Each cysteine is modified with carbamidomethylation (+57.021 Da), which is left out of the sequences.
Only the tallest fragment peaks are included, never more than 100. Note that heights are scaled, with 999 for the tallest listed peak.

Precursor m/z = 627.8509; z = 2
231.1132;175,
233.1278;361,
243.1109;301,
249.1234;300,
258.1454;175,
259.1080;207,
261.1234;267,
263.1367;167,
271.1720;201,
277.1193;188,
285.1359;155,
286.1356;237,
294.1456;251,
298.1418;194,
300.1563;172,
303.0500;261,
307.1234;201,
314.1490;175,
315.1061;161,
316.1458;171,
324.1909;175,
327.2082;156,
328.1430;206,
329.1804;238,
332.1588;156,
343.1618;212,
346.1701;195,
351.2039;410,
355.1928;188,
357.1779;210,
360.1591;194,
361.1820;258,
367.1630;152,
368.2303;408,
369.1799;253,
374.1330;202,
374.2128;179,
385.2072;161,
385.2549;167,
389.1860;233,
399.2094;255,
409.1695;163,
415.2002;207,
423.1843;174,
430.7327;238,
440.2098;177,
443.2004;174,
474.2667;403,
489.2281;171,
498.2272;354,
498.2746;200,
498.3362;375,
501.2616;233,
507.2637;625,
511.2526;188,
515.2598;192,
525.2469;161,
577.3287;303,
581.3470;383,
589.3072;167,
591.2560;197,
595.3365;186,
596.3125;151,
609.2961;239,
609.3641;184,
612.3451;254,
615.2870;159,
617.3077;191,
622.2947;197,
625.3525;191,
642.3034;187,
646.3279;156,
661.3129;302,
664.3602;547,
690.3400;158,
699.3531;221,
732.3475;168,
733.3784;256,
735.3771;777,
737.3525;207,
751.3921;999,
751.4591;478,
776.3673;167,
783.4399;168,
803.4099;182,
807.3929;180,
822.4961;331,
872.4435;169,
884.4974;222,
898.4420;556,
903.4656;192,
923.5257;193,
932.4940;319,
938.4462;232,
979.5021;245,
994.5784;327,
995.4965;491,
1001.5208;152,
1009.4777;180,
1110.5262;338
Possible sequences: no reliable match

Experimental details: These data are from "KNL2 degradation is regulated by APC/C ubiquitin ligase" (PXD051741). Source species: Arabidopsis thaliana. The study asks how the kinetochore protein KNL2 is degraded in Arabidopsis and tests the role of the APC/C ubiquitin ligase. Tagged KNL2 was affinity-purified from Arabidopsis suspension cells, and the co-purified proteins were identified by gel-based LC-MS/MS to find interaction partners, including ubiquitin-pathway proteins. The sample: extract: IgG bead affinity purification, in-gel tryptic digest. The digesting enzyme was trypsin. The data come from maXis.